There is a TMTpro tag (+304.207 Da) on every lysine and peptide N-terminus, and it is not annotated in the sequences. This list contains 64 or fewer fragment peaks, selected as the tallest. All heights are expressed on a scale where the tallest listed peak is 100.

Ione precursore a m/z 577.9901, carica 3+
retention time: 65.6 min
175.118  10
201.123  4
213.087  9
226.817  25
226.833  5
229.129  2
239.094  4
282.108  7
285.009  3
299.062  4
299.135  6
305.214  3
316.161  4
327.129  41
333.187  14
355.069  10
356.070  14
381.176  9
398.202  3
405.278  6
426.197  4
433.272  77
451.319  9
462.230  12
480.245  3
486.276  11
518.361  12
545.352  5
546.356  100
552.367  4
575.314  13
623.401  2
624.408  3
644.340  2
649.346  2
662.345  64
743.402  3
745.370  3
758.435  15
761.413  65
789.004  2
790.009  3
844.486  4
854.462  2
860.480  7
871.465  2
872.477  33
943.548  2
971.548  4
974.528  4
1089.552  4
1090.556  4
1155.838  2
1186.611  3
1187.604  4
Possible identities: {"QIPN[+0.9840]NVVSLESAR": 0.99}
Chemical formula: C68[13C]7H127N19[15N]2O25
Calculated mass: 1730.9488 Da
Error: -0.2 ppm
Matched intensity: 78%
Bonds covered: 11 of 12
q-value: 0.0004
Source protein: Uncharacterized protein (Bd1970, Q6MLN7)
Position in protein: 41-53
Taxon: Bdellovibrio bacteriovorus
Precursor neutral mass: 1730.948 Da
Ion assignments: 175.118 y1; 201.123 internal SL; 213.087 internal PN[+0.9840]; 229.129 y2-NH3; 305.214 tag ion; 316.161 y3-NH3; 327.129 internal PN[+0.9840]N; 333.187 y3; 405.278 a1; 426.197 internal PN[+0.9840]NV; 433.272 b1; 462.230 y4; 518.361 a2; 546.356 b2; 575.314 y5; 644.340 y6-H2O; 662.345 y6; 743.402 y7-H2O; 758.435 b4; 761.413 y7; 844.486 a5; 854.462 b5-H2O; 860.480 y8; 872.477 b5; 943.548 a6; 971.548 b6; 974.528 y9; 1089.552 y10; 1090.556 y10 isotope; 1186.611 y11

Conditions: Digestion was done with trypsin. Data acquired on Orbitrap Fusion Lumos.